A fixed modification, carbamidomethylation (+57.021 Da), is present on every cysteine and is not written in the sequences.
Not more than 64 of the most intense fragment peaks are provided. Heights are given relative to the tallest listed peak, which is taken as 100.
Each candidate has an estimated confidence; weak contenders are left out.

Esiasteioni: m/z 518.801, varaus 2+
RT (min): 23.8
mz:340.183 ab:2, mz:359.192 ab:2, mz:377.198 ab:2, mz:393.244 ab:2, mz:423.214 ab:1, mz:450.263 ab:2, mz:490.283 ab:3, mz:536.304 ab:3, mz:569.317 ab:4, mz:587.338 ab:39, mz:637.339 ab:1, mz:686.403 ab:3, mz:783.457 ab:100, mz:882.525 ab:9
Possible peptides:
1. GPVPVPLETK | 99%
Chemical formula: C48H81N11O14
Theoretical neutral mass: 1035.5964 Da
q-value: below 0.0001
Protein's organism: Periconia digitata
Neutral mass: 1035.587 Da
Order taken from the database: G1-P2, E8-K10
Fragment matches:
- internal PLE, 340.183
- y3-H2O, 359.192
- y3, 377.198
- internal PVPV, 393.244
- b5, 450.263
- y4, 490.283
- internal PVPLE, 536.304
- y5-H2O, 569.317
- y5, 587.338
- y6, 686.403
- y7, 783.457
- y8, 882.525

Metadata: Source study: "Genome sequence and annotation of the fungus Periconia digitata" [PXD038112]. Derived from Periconia digitata. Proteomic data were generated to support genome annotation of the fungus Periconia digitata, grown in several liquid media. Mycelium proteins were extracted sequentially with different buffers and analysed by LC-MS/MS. Experimental condition: strain: Y3 (CNCM I-4278); material: mycelium. Proteins were digested with trypsin. These spectra were measured on timsTOF Pro.